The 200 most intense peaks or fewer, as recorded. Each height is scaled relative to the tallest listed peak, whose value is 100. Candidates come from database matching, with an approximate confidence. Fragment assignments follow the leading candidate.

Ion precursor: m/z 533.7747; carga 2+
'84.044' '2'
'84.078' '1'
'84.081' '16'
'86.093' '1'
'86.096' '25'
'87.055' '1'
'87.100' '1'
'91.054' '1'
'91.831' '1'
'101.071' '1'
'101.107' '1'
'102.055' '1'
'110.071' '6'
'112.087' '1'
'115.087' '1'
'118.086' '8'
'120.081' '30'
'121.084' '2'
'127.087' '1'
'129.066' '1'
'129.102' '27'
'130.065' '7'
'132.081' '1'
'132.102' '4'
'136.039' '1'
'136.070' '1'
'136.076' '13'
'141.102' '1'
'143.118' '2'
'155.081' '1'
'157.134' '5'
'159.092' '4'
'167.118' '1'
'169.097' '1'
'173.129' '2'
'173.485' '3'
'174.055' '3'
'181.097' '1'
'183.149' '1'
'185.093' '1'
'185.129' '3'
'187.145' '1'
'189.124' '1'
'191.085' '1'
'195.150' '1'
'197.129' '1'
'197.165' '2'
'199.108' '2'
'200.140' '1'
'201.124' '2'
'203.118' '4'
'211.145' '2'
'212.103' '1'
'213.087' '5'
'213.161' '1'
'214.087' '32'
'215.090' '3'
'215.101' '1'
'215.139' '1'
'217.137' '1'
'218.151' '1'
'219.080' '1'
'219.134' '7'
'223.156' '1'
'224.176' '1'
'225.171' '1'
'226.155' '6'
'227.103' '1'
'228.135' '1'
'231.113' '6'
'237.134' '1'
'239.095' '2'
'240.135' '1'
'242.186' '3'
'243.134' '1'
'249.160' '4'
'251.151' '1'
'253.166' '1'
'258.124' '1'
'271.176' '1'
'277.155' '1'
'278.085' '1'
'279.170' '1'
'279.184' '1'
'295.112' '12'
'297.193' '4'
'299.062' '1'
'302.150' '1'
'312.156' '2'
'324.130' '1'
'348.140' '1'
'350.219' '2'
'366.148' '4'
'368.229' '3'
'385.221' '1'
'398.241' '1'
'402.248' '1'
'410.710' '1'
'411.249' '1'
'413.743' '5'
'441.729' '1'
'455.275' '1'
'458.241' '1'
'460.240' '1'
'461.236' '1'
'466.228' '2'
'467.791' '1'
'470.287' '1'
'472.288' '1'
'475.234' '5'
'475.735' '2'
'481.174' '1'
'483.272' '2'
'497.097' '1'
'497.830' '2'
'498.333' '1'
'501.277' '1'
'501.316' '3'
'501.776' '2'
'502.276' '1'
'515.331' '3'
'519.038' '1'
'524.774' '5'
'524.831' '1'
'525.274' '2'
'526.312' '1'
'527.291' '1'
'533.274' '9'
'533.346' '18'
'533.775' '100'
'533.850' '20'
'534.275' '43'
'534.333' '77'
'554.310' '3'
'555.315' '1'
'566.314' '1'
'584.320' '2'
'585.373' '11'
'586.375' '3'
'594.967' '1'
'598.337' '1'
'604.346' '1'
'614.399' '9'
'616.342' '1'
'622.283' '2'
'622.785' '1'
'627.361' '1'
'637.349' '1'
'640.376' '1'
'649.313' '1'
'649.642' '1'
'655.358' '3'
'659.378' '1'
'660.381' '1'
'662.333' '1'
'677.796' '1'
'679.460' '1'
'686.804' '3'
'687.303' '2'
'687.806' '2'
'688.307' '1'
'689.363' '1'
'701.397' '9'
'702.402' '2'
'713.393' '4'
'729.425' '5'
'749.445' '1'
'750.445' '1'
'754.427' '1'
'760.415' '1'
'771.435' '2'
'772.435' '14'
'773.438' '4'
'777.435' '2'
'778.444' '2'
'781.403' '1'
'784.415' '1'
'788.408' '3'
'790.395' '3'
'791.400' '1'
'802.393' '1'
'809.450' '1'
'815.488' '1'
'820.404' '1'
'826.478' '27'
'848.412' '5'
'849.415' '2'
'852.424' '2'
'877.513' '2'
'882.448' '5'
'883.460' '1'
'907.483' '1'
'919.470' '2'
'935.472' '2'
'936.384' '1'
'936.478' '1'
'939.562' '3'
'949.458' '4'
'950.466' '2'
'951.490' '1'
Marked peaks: 118.086 [y1 +V]; 219.134 [y2 +T]; 604.346 [y5 +KAW]; 701.397 [y6 +P]; 772.435 [y7 +A]; 919.470 [y8 +M(ox)]; 460.240 [y8++]; 295.112 [b2 +FM(ox)]; 366.148 [b3 +A]; 662.333 [b6 +PKA]; 848.412 [b7 +W]; 949.458 [b8 +T]; 475.234 [b8++]; 201.124 [y2-H2O]; 458.241 [y4-H2O]; 754.427 [y7-H2O]; 231.113 [b2-CH4SO]; 302.150 [b3-CH4SO]; 348.140 [b3-H2O]; 598.337 [b6-CH4SO]; 784.415 [b7-CH4SO]; 466.228 [b8-H2O++]; 501.776 [precursor-CH4SO++]; 533.775 [precursor++]; 297.193 [int. APK]; 368.229 [int. APKA]; 483.272 [int. PKAW]; 584.320 [int. PKAWT]; 84.081 [immonium K-NH3]; 101.107 [immonium K]; 120.081 [immonium F]; 159.092 [immonium W]; 121.084 [immonium F M+1]; 475.735 [b8++ M+1]; 502.276 [precursor-CH4SO++ M+1]; 534.275 [precursor++ M+1]; 702.402 [y6 M+1]; 773.438 [y7 M+1]; 849.415 [b7 M+1]; 950.466 [b8 M+1]
Proposed sequence: FM(ox)APKAWTV 0.99
Modified residues: oxidation on M2
Elemental formula: C51H75N11O12S
Monoisotopic mass: 1065.5317 Da
Mass error: +2.9 ppm
Explained intensity: 38%
Cleavages seen: 7 of 8
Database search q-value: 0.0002
Protein's organism: Homo sapiens
Observed mass: 1065.535 Da
Order taken from the database: K5-A6

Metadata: The sample was obtained from Homo sapiens. Recorded for this sample: run type: fraction series; strain: SK-N-MC expressing HLA-A*02:01; material: cells; health: Ewing sarcoma; treatment: interferon gamma; dose: 100 IU/mL; time: 24 h; extract: HLA class I peptides (bb7.2 immunoprecipitation); fraction: 4. Prep note: protease digestion skipped. For these measurements the instrument was Orbitrap Fusion and fragmentation was done by HCD.